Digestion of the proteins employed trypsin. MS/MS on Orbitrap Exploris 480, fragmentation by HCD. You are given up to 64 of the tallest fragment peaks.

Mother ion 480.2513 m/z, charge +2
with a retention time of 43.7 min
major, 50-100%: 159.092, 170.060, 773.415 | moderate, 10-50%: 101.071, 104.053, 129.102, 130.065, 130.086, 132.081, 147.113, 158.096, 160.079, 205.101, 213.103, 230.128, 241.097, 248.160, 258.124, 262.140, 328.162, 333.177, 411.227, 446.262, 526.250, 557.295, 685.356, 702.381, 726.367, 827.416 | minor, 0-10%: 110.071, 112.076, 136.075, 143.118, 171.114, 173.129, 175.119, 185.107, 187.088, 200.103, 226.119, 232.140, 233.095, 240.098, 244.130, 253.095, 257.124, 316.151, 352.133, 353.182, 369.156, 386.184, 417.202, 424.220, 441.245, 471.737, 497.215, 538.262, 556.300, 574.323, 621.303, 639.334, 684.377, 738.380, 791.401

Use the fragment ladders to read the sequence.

The precursor is at m/z 480.2513, its charge is 2+, and its neutral mass is 958.488 Da.

y series (read from the C-terminus; start 19.018, water plus a proton):
y1 147.113: +128.095 = K
y2 262.140: +115.027 = D
y3 333.177: +71.037 = A
y4 446.262: +113.085 = L/I
y5 574.323: +128.061 = Q
y6 702.381: +128.058 = Q
y7 773.415: +71.034 = A
Going from the last y ion to the whole peptide (MH+): 186.08 = W

b ladder, starting at 1.007 for a proton, read from the N-terminus:
b2 258.124: +257.117 = a mass that would fit A + W, or E + Q
b3 386.184: +128.060 = Q

WAQQLADK, calculated mass 958.487 Da, is the peptide that was matched. The masses do not tell L from I, so that choice is not read from the ladders.

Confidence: 0.99
Ion assignments:
| m/z | ion |
|---|---|
| 101.071 | imm. Q |
| 129.102 | y1-H2O |
| 130.086 | y1-NH3 |
| 147.113 | y1 |
| 159.092 | imm. W |
| 200.103 | AQ internal |
| 230.128 | a2 |
| 244.130 | y2-H2O |
| 257.124 | QQ internal |
| 258.124 | b2 |
| 262.140 | y2 |
| 316.151 | y3-NH3 |
| 328.162 | AQQ internal |
| 333.177 | y3 |
| 369.156 | b3-NH3 |
| 386.184 | b3 |
| 441.245 | AQQL internal |
| 446.262 | y4 |
| 471.737 | parent-NH3 2+ |
| 497.215 | b4-NH3 |
| 557.295 | y5-NH3 |
| 574.323 | y5 |
| 685.356 | y6-NH3 |
| 702.381 | y6 |
| 773.415 | y7 |